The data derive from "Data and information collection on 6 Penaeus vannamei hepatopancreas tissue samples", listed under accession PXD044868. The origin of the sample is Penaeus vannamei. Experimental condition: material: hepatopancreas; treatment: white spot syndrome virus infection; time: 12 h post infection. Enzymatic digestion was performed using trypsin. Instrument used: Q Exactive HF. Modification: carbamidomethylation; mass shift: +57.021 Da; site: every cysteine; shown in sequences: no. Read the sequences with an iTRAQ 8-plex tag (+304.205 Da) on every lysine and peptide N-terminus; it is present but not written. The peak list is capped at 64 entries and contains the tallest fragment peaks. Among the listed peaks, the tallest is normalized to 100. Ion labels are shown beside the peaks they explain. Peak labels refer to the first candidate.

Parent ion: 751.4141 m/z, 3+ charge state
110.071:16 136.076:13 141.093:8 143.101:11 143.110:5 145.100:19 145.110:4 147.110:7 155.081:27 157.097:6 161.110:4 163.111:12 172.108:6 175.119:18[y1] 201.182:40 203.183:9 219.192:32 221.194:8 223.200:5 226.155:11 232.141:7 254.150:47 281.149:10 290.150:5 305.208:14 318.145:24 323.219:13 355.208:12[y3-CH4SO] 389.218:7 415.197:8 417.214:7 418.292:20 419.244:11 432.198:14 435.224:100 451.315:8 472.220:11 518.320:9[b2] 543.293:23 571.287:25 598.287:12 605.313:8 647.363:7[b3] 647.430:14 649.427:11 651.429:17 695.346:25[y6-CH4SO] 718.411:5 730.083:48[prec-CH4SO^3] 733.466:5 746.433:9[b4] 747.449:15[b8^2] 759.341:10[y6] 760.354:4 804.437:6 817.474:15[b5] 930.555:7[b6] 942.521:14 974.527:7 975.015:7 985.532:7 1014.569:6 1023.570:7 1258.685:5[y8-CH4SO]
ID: NVEVAIMKPNEPM(+15.99)R - 90%
Molecular formula: C83[13C]14H166N26[15N]2O28S2
Theoretical neutral mass: 2251.2278 Da
Share of listed intensity explained: 20%
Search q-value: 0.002
Order not shown by the fragments: N1-V2, M7-K8, P9-M13